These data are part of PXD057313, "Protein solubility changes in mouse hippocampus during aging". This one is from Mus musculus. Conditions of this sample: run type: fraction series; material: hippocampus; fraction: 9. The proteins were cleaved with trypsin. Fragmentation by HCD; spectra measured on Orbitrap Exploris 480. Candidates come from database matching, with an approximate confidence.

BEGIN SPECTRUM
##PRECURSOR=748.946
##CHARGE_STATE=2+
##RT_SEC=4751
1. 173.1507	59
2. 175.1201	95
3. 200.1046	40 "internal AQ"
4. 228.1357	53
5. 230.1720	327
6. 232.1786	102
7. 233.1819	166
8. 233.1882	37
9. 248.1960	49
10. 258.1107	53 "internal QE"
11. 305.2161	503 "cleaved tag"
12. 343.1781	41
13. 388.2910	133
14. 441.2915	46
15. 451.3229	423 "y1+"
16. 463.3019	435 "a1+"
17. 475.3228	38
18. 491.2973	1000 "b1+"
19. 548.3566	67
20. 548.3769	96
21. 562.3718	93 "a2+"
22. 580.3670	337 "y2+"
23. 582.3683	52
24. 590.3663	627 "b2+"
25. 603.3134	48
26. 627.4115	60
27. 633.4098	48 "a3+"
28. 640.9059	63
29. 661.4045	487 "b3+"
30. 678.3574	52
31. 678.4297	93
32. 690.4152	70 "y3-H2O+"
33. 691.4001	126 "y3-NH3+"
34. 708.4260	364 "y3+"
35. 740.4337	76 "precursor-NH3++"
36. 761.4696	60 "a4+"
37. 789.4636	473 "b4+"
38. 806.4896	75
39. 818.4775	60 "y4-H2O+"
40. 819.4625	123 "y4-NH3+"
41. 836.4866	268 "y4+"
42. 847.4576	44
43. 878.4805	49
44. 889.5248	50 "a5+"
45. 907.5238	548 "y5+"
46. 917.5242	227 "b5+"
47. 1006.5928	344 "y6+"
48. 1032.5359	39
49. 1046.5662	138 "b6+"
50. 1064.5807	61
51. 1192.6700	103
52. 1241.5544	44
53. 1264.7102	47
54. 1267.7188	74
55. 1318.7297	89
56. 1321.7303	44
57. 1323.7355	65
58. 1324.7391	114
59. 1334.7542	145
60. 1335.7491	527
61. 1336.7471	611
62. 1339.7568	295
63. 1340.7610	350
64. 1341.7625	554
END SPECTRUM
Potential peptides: {"(tmtpro)-WVAQQEK(tmtpro)": 0.99}
Explained intensity: 58%
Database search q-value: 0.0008
Organism: Mus musculus